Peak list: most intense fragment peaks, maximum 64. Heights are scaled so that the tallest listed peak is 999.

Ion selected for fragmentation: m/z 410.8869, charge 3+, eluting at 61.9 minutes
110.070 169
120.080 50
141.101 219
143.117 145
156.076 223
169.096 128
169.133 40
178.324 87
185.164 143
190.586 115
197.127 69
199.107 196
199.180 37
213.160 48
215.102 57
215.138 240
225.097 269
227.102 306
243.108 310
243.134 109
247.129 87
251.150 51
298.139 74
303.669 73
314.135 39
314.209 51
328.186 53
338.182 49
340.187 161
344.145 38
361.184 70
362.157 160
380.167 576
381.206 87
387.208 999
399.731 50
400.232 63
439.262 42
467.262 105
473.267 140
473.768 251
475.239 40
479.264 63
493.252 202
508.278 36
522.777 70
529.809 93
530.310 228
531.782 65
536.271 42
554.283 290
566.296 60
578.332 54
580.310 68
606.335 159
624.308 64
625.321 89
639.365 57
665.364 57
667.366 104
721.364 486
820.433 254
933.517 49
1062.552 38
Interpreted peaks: 387.208 (y10(3+)); 380.167 (y3); 721.364 (y6); 243.108 (y2); 227.102 (PE internal); 554.283 (PELVD internal); 225.097 (y2-18); 820.433 (y7); 215.138 (EL-28 internal); 156.076 (y1); 141.101 (a2); 493.252 (y4); 199.107 (PE-28 internal); 110.070 (imm. H); 340.187 (PEL internal); 362.157 (y3-18); 606.335 (y5); 185.164 (LV-28 internal); 169.096 (b2); 190.586 (y3(2+)); 243.134 (EL internal); 467.262 (y8(2+)); 667.366 (PELVDL internal); 625.321 (b6); 247.129 (y4(2+)); 298.139 (b3); 303.669 (y5(2+)); 361.184 (y6(2+)); 522.777 (y9-18(2+)); 580.310 (y10(2+)); 531.782 (y9(2+)); 479.264 (DLIH internal); 215.102 (VD internal); 328.186 (LVD internal); 251.150 (IH internal); 338.182 (IHS internal); 933.517 (y8); 213.160 (LV internal); 475.239 (y4-18); 1062.552 (y9)
Proposed peptide: APELVDLIHSH, 99%
Modified residues: none; Elemental formula: C55H87N15O17; Calculated mass: 1229.6404 Da; Explained intensity: 79%; Termini: one end was not made by the enzyme

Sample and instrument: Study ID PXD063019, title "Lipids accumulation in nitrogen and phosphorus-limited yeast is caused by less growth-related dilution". Organisms in this study: Yarrowia lipolytica and Rhodotorula toruloides. Sample details: strain: IFO0880; material: cells; method: label-free data-dependent acquisition, Orbitrap Fusion Lumos. Proteins were proteolysed with trypsin. Acquired with HCD fragmentation.